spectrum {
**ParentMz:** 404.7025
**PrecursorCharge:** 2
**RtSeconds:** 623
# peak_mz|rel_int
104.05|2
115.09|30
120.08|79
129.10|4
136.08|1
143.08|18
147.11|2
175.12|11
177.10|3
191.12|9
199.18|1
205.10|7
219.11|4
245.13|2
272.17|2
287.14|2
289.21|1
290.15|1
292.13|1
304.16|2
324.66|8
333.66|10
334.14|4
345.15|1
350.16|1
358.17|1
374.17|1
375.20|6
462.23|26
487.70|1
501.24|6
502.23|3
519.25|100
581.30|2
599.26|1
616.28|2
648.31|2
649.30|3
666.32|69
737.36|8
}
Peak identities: 175.12 [y1], 304.16 [y2], 375.20 [y3], 462.23 [y4], 519.25 [y5], 666.32 [y6], 333.66 [y6 2+], 737.36 [y7], 143.08 [b2], 290.15 [b3], 287.14 [y2-NH3], 358.17 [y3-NH3], 501.24 [y5-H2O], 502.23 [y5-NH3], 648.31 [y6-H2O], 324.66 [y6-H2O 2+], 115.09 [a2], 177.10 [int. FG-CO], 191.12 [int. AF-CO], 205.10 [int. FG], 219.11 [int. AF], 292.13 [int. FGS], 120.08 [imm(F)]
Putative IDs:
- AAFGSAER - 0.99
Chemical formula: C34H53N11O12
Calculated mass: 807.3875 Da
Matched intensity: 93%
From protein: Roadblock/LAMTOR2 domain-containing protein (MMP1714, Q6LWJ5)
Position in protein: 47-54
Termini: one end was not made by the enzyme
Order not fixed by the main ion series: none

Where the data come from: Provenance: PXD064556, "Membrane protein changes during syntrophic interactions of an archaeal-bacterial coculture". The study covers Nitratidesulfovibrio vulgaris str. Hildenborough and Methanococcus maripaludis S2. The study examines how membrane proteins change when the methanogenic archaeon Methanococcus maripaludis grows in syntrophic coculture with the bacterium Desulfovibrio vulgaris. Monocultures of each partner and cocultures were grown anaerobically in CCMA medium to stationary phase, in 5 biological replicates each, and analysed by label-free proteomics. The sample: treatment: monoculture; material: whole cells; medium: CCMA medium, anaerobic, 37 °C; time: stationary phase. Digestion protease: trypsin. The spectra come from Orbitrap Exploris 480, and fragmentation was by HCD.